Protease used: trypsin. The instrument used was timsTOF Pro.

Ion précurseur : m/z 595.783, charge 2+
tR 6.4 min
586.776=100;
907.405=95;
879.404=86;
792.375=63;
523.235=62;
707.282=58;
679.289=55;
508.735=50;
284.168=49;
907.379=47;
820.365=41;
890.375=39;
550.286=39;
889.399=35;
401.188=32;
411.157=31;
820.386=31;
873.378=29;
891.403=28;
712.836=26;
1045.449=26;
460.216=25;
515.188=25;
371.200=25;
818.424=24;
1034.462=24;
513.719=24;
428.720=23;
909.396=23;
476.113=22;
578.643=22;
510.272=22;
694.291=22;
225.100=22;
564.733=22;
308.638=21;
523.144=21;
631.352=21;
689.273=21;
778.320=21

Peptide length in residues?
It has 9 residues.

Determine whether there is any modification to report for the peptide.
Reportable modification: yes; carbamidomethylation on C4.

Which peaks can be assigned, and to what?
y2 (284.168); y3 (371.200); y5 (631.352); y8 (1034.462); b5 (707.282); b6 (820.386); b7 (907.405); y8-H2O^2 (508.735); b5-H2O (689.273); b7-H2O (889.399); b7-NH3 (890.375); b8-H2O^2 (513.719); a5 (679.289); a6 (792.375); a7 (879.404); parent-H2O^2 (586.776)

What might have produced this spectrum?
RNEC[Carbamidomethyl]FLSHK (prob. 98%)

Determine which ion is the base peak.
m/z 586.776 is labelled parent-H2O^2, which refers to the whole peptide after loss of water.

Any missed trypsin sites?
Yes, 1; the enzyme did not cut after R1.